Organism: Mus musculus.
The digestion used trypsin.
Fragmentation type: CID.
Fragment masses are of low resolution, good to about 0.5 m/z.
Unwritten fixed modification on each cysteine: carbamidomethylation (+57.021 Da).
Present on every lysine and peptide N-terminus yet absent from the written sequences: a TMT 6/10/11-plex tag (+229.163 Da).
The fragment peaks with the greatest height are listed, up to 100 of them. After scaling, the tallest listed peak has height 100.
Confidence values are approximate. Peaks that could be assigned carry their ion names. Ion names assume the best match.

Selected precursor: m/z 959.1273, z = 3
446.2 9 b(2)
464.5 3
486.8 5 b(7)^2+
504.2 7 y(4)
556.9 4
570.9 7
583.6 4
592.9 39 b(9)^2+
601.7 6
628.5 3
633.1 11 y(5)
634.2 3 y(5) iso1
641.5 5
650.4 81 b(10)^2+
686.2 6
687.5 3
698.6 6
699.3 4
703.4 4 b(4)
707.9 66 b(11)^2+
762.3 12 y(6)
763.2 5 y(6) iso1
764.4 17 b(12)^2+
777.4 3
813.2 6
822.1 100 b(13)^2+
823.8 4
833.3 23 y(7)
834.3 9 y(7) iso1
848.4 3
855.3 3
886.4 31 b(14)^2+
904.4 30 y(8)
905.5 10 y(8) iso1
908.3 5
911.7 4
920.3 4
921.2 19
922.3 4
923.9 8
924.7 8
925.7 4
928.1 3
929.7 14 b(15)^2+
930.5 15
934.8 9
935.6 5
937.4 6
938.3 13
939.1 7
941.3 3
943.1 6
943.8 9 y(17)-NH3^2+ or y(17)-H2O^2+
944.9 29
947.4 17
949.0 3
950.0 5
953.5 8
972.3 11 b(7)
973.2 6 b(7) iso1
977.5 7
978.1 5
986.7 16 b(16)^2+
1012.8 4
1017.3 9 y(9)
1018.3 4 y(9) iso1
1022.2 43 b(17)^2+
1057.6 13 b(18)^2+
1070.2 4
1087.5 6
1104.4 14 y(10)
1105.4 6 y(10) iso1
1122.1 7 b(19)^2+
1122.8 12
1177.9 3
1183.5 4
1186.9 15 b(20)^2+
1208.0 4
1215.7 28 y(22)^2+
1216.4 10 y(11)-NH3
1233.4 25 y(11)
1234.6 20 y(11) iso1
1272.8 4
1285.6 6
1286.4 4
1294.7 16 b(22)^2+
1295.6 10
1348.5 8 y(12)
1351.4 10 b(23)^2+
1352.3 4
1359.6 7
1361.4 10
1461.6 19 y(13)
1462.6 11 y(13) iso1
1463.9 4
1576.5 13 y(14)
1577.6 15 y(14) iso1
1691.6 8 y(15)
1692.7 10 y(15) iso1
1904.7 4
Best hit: TDRTPATPDDDLDESLAAEESELR - 0.99
PTMs: only the fixed ones
Calculated mass: 2874.3570 Da
Error: +1.1 ppm
Bond coverage: 17 of 23
Protein's organism: Mus musculus
Measured neutral mass: 2874.360 Da